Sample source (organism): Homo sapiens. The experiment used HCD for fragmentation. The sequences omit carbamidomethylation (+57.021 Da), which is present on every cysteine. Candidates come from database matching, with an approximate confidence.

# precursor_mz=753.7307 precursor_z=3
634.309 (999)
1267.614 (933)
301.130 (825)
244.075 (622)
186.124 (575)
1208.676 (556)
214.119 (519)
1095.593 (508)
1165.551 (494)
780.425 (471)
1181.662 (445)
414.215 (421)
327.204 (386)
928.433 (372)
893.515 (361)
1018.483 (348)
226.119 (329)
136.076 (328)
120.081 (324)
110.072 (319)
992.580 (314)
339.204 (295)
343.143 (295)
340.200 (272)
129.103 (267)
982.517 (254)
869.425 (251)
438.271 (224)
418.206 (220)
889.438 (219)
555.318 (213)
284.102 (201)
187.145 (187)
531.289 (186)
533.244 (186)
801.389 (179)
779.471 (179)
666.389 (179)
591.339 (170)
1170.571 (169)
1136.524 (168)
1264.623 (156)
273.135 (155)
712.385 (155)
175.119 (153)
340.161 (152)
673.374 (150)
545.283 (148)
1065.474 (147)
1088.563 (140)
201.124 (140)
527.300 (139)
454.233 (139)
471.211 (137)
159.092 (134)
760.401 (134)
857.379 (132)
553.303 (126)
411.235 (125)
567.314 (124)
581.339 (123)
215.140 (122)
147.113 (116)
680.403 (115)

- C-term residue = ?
  L/I, leucine or isoleucine.

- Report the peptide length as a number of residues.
  23 amino acid residues.

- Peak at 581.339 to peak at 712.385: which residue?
  A gap of 131.046 fits methionine (M), residue mass 131.040.

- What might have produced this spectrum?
  1) NVLLDPQLVPGGGASEMAVAHAL (99%)

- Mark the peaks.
  634.309 -> y14++, 1267.614 -> y14+, 186.124 -> a2+, 214.119 -> b2+, 780.425 -> b7+, 327.204 -> b3+, 893.515 -> b8+, 110.072 -> Imm-H, 992.580 -> b9+, 339.204 -> int(PQL), 340.200 -> y3+, 438.271 -> int(PQLV), 555.318 -> b5+, 1170.571 -> y13+, 712.385 -> y7+, 340.161 -> int(PGGGA), 454.233 -> int(LDPQ), 411.235 -> y4+, 581.339 -> y6+

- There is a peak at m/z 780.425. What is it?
  m/z 780.425 corresponds to b7+, i.e. the first 7 residues (NVLLDPQ), charge 1+.

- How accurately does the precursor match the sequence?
  The expected m/z is 753.7316, making the error -1.2 ppm.

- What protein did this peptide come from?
  T-complex protein 1 subunit gamma (CCT3, P49368), residues 400 to 422.

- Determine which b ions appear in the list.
  b2, b3, b5, b7, b8 and b9.